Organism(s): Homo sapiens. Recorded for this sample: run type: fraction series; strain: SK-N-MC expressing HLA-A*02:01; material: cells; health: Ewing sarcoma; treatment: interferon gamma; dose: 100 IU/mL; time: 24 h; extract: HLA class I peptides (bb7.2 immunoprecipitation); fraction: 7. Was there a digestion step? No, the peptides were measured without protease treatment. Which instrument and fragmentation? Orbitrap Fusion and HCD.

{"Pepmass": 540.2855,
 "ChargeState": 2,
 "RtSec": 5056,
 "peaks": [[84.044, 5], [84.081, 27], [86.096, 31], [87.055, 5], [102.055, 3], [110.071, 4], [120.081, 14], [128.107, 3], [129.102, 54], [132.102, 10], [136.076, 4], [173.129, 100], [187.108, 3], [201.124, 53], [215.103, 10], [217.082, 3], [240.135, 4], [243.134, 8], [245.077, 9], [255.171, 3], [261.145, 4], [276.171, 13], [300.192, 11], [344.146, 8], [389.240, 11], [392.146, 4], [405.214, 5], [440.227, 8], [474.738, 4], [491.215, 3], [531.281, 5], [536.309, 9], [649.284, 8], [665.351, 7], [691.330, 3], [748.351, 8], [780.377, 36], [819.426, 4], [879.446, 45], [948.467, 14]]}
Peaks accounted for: 84.044 immonium E-H2O, 84.081 immonium K-NH3, 86.096 immonium L/I, 102.055 immonium E, 120.081 immonium F, 132.102 y1+, 173.129 a2+, 187.108 int. VD-CO, 201.124 b2+, 215.103 int. VD, 217.082 int. DE-CO, 243.134 y2-H2O+, 245.077 int. DE, 261.145 y2+, 276.171 int. FK, 300.192 b3+, 344.146 int. VDE, 389.240 y3+, 392.146 int. DEF, 405.214 int. EFK, 440.227 y7++, 474.738 b8++, 491.215 int. VDEF, 531.281 precursor-H2O++, 536.309 y4+, 665.351 y5+, 691.330 b6+, 780.377 y6+, 819.426 b7+, 879.446 y7+, 948.467 b8+
Peptide call: SLVDEFKEL 99%
Mods: none | Elemental formula: C49H78N10O17 | Calculated monoisotopic mass: 1078.5546 Da | Precursor error: +1.7 ppm | Bond coverage: 7 of 8 | Source protein: X-ray repair cross-complementing protein 6 (XRCC6, P12956) | Residues: 520-528 | Taxon: Homo sapiens | Observed mass: 1078.556 Da | Residues whose order the peaks leave open: S1-L2